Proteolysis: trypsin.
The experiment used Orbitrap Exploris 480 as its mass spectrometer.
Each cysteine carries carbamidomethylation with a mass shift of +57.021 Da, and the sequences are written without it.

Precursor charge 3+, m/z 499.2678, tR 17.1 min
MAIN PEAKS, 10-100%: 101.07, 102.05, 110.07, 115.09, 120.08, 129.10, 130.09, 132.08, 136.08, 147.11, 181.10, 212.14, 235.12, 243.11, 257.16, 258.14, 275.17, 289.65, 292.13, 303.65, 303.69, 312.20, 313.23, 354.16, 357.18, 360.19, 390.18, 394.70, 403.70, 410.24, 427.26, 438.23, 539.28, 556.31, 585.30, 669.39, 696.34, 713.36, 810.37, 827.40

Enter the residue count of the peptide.
It has 12 residues.

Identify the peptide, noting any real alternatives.
  KALNEINQFYQK: secure

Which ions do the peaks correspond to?
y1 = 147.11; y2 = 275.17; y3 = 438.23; y4 = 585.30; y5 = 713.36; y6 = 827.40; b3 = 313.23; b4 = 427.26; b5 = 556.31; b6 = 669.39; y1-H2O = 129.10; y1-NH3 = 130.09; y2-H2O = 257.16; y2-NH3 = 258.14; y5-NH3 = 696.34; y6-NH3 = 810.37; b4-NH3 = 410.24; b5-NH3 = 539.28; internal NQ = 243.11; internal YQ = 292.13; internal LNE = 357.18; internal NQF = 390.18; Imm-Q = 101.07; Imm-E = 102.05; Imm-F = 120.08; Imm-Y = 136.08

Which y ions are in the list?
y1, y2, y3, y4, y5 and y6.

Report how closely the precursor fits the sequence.
That is an error of -1.0 ppm, since the calculated m/z is 499.2683.

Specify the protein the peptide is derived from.
Alpha-S2-casein (CSN1S2, P02663, Bos taurus), residues 95 to 106.